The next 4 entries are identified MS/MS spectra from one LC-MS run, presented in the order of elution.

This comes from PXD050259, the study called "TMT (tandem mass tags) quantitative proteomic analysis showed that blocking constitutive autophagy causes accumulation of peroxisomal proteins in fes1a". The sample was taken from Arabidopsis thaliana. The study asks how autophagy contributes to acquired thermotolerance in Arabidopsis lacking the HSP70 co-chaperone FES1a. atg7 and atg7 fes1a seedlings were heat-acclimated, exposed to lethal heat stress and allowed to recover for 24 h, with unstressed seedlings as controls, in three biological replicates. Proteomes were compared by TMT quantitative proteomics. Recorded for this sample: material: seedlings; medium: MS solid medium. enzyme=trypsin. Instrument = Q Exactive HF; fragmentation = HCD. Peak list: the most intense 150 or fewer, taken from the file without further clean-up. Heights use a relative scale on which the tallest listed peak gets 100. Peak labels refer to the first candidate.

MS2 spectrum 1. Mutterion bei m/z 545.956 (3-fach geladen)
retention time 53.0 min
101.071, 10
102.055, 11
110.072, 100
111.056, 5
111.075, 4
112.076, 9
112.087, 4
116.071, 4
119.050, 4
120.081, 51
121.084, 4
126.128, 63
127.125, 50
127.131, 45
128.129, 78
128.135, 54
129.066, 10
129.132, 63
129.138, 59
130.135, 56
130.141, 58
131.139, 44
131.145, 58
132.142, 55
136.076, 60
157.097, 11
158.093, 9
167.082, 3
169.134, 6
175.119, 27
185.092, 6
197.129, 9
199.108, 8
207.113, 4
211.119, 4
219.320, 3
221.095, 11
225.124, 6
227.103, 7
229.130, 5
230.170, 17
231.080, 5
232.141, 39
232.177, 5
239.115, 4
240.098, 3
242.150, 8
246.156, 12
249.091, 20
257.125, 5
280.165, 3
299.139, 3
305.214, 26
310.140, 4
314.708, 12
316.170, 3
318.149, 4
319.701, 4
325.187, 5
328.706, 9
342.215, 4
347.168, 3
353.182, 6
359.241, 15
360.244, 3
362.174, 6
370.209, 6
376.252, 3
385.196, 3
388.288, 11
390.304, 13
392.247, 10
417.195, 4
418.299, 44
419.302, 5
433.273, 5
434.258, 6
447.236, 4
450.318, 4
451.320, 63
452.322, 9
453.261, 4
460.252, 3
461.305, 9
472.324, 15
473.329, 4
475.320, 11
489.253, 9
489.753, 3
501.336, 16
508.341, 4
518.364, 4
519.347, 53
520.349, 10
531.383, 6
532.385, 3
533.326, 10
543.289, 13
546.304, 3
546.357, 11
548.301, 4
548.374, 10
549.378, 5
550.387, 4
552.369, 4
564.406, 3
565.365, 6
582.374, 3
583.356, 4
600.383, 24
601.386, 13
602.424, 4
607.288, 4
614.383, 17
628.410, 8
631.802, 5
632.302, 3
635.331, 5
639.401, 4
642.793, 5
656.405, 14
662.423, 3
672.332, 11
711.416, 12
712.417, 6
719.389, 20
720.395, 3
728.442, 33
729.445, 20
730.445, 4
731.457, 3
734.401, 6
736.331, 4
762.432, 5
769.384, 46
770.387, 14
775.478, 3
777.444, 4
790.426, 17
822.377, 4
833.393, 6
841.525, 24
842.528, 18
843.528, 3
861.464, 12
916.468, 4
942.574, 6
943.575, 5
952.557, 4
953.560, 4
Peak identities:
- 110.072: immonium H
- 128.129: tag reporter
- 126.128: tag reporter
- 129.132: tag reporter
- 129.138: tag reporter
- 130.141: tag reporter
- 131.145: tag reporter
- 130.135: tag reporter
- 132.142: tag reporter
- 128.135: tag reporter
- 519.347: b2
- 120.081: immonium F
- 127.125: tag reporter
- 769.384: y7-CH4SO
- 127.131: tag reporter
- 131.139: tag reporter
- 418.299: b1
- 232.141: y2
- 175.119: y1
- 305.214: intact tag
- 501.336: b2-H2O
- 656.405: b3
- 770.387: y7-CH4SO isotope
- 543.289: y5-CH4SO
- 390.304: a1
- 672.332: y6-CH4SO
- 102.055: immonium E
- 520.349: b2 isotope
- 328.706: b3 2+
- 158.093: y1-NH3
- 628.410: a3
- 419.302: b1 isotope
- 112.087: immonium R-NH3
- 319.701: b3-H2O 2+
- 111.075: immonium H isotope
- 736.331: y6
- 417.195: y7 2+
- 607.288: y5
- 121.084: immonium F isotope
- 385.196: y7-CH4SO 2+
- 460.252: y4
- 347.168: y3
Candidates:
#1 (tmtpro)-LTHFPEM(ox)LDGR [confident, 99%]

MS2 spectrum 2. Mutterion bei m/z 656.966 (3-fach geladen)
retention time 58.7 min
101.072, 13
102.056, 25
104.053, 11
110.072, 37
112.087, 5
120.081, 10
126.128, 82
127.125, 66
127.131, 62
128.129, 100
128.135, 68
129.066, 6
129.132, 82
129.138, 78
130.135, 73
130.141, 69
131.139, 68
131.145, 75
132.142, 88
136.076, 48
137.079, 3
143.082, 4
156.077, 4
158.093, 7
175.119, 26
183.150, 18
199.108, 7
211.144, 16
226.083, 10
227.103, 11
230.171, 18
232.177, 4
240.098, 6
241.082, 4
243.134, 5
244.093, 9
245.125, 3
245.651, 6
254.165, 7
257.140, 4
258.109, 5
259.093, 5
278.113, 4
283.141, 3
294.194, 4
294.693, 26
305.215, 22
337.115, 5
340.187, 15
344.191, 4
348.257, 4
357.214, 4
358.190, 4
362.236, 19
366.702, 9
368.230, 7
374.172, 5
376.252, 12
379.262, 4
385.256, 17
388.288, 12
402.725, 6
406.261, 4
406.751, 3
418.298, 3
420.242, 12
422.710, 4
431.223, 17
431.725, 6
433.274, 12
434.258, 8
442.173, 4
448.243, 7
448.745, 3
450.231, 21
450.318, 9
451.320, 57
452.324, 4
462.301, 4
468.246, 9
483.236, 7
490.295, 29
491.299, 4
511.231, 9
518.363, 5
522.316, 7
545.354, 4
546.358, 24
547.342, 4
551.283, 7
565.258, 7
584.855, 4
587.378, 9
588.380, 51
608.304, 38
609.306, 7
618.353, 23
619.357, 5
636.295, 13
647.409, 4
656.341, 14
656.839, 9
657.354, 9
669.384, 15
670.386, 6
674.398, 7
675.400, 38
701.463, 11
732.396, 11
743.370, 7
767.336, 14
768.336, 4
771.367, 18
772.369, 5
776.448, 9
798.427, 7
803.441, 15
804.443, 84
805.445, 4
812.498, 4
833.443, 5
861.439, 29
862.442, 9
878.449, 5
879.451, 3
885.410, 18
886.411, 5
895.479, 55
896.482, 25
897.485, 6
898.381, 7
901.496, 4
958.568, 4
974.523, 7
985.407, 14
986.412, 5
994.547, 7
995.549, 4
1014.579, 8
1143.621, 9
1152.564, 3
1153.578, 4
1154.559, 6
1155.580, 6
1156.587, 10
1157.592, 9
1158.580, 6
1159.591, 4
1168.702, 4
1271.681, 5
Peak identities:
- 128.129: tag reporter
- 132.142: tag reporter
- 129.132: tag reporter
- 126.128: tag reporter
- 129.138: tag reporter
- 131.145: tag reporter
- 130.135: tag reporter
- 130.141: tag reporter
- 131.139: tag reporter
- 128.135: tag reporter
- 127.125: tag reporter
- 127.131: tag reporter
- 136.076: immonium Y
- 608.304: b3
- 175.119: y1
- 305.215: intact tag
- 450.231: y4
- 771.367: b4
- 885.410: b5
- 767.336: y7
- 985.407: y9
- 636.295: y6
- 420.242: b1
- 104.053: immonium M
- 609.306: b3 isotope
- 898.381: y8
- 565.258: y5
- 551.283: b2
- 158.093: y1-NH3
- 743.370: a4
- 886.411: b5 isotope
- 986.412: y9 isotope
- 772.369: b4 isotope
- 112.087: immonium R-NH3
- 768.336: y7 isotope
- 137.079: immonium Y isotope
- 245.125: y2-NH3
Candidates:
#1 (tmtpro)-DMGYNVSMMADSTSR [confident, 99%]

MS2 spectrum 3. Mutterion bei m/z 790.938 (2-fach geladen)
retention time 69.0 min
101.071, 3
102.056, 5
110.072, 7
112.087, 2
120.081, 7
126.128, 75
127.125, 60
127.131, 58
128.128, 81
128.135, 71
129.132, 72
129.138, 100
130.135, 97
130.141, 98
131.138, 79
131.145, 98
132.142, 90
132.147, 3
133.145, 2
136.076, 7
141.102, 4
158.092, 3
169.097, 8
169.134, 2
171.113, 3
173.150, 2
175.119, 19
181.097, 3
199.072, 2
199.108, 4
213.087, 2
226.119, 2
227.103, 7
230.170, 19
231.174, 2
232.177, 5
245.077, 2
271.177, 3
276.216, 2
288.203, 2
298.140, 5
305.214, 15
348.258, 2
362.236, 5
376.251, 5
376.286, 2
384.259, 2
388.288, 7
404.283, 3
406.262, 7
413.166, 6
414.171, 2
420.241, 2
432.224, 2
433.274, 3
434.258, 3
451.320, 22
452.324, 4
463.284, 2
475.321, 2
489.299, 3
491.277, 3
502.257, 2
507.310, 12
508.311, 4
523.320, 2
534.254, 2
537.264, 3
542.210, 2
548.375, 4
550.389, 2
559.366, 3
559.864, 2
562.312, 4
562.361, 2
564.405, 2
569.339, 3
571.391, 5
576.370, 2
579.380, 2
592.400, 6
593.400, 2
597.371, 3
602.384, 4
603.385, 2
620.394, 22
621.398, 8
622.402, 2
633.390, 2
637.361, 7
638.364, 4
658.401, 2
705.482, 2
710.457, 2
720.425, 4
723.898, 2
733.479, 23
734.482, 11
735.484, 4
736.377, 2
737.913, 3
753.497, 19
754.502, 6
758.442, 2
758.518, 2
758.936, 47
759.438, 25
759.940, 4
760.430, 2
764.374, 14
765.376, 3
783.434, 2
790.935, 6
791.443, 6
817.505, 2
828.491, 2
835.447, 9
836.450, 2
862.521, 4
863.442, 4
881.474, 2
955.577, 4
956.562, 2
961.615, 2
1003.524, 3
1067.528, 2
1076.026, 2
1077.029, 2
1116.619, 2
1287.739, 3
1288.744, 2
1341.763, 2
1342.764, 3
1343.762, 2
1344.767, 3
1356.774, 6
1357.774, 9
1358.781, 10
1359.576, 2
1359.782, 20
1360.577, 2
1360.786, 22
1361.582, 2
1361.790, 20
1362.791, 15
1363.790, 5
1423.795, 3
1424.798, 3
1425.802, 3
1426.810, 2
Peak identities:
- 129.138: tag reporter
- 131.145: tag reporter
- 130.141: tag reporter
- 130.135: tag reporter
- 132.142: tag reporter
- 128.128: tag reporter
- 131.138: tag reporter
- 126.128: tag reporter
- 129.132: tag reporter
- 128.135: tag reporter
- 127.125: tag reporter
- 127.131: tag reporter
- 758.936: parent-CH4SO 2+
- 759.438: parent-CH4SO 2+ isotope
- 175.119: y1
- 753.497: y7-CH4SO
- 305.214: intact tag
- 764.374: b5
- 835.447: a6
- 790.935: parent 2+
- 754.502: y7-CH4SO isotope
- 791.443: parent 2+ isotope
- 362.236: b1
- 102.056: immonium E
- 571.391: y5
- 562.312: b3
- 863.442: b6
- 759.940: parent-CH4SO 2+ 2nd isotope
- 433.274: b2
- 271.177: y2-NH3
- 765.376: b5 isotope
- 132.147: tag reporter
- 158.092: y1-NH3
- 836.450: a6 isotope
- 288.203: y2
- 133.145: tag reporter
- 384.259: y3-NH3
- 736.377: a5
- 112.087: immonium R-NH3
Candidates:
#1 (tmtpro)-GAESDVM(ox)GLLLR [fairly confident, 90%]

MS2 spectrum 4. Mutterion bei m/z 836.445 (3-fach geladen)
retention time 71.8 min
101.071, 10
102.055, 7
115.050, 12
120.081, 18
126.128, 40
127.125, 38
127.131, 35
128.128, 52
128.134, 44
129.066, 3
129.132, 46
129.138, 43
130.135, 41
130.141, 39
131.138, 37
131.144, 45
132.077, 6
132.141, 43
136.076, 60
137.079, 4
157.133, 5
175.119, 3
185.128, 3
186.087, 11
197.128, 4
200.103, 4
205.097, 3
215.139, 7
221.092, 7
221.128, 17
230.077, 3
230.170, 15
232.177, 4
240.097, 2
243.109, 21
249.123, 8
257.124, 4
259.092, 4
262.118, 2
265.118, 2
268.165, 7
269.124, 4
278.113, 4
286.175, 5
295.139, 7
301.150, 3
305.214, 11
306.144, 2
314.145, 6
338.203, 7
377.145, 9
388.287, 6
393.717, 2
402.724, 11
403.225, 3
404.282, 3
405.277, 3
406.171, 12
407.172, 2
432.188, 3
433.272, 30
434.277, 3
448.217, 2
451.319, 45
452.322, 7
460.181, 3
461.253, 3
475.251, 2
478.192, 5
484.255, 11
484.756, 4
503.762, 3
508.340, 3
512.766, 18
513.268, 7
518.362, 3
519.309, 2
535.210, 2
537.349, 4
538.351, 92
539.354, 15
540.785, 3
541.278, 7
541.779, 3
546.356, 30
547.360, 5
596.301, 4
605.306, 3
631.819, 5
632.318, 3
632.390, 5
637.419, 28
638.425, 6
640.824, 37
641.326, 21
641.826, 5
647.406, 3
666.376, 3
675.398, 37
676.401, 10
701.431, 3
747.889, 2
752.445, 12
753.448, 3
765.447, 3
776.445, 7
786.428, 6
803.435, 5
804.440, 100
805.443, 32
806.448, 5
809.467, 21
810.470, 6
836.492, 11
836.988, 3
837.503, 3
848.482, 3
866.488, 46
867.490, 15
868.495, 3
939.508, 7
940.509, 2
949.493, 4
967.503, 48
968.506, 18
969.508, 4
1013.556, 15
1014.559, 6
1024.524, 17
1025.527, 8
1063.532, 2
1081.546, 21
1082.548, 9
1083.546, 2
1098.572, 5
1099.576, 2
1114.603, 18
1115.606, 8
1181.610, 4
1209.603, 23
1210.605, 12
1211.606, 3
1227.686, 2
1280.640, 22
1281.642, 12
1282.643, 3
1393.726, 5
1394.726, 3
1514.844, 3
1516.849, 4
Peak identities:
- 804.440: b4
- 538.351: y2
- 136.076: immonium Y
- 128.128: tag reporter
- 967.503: b5
- 866.488: y6
- 129.132: tag reporter
- 451.319: y1
- 131.144: tag reporter
- 128.134: tag reporter
- 129.138: tag reporter
- 132.141: tag reporter
- 130.135: tag reporter
- 126.128: tag reporter
- 130.141: tag reporter
- 127.125: tag reporter
- 675.398: b3
- 131.138: tag reporter
- 127.131: tag reporter
- 805.443: b4 isotope
- 433.272: b1
- 546.356: b2
- 637.419: y3
- 1209.603: b8
- 1280.640: b9
- 1081.546: b7
- 809.467: y5
- 243.109: GGQ internal
- 120.081: immonium F
- 1114.603: y8
- 968.506: b5 isotope
- 1024.524: b6
- 221.128: TF-CO internal
- 1013.556: y7
- 539.354: y2 isotope
- 867.490: y6 isotope
- 115.050: GG internal
- 752.445: y4
- 406.171: YGGQ internal
- 1281.642: b9 isotope
- 1210.605: b8 isotope
- 305.214: intact tag
- 186.087: GQ internal
- 676.401: b3 isotope
- 101.071: immonium Q
- 1082.548: b7 isotope
- 377.145: FGGD internal
- 1025.527: b6 isotope
- 249.123: TF internal
- 1115.606: y8 isotope
- 452.322: y1 isotope
- 221.092: YG internal
- 102.055: immonium E
- 776.445: a4
- 215.139: IT internal
- 939.508: a5
- 268.165: AIT-H2O internal
- 1014.559: y7 isotope
- 810.470: y5 isotope
- 786.428: b4-H2O
- 638.425: y3 isotope
- 314.145: GGQA internal
- 547.360: b2 isotope
- 806.448: b4 2nd isotope
- 157.133: AI-CO internal
- 286.175: AIT internal
- 1393.726: b10
- 137.079: immonium Y isotope
- 257.124: GQA internal
- 949.493: b5-H2O
- 1181.610: a8
- 197.128: IT-H2O internal
- 278.113: YGG internal
- 259.092: EE internal
- 969.508: b5 2nd isotope
- 200.103: QA internal
- 205.097: FG internal
- 405.277: a1
- 647.406: a3
- 230.077: GGD internal
- 518.362: a2
- 868.495: y6 2nd isotope
- 434.277: b1 isotope
- 848.482: y6-H2O
- 1282.643: b9 2nd isotope
- 1211.606: b8 2nd isotope
- 753.448: y4 isotope
- 1394.726: b10 isotope
- 185.128: AI internal
- 1227.686: y9
- 262.118: FGG internal
- 306.144: TFG internal
- 407.172: YGGQ internal isotope
- 1063.532: b7-H2O
- 940.509: a5 isotope
- 1083.546: b7 2nd isotope
Candidates:
#1 (tmtpro)-QIEEYGGQAITFGGDVSK(tmtpro) [confident, 99%]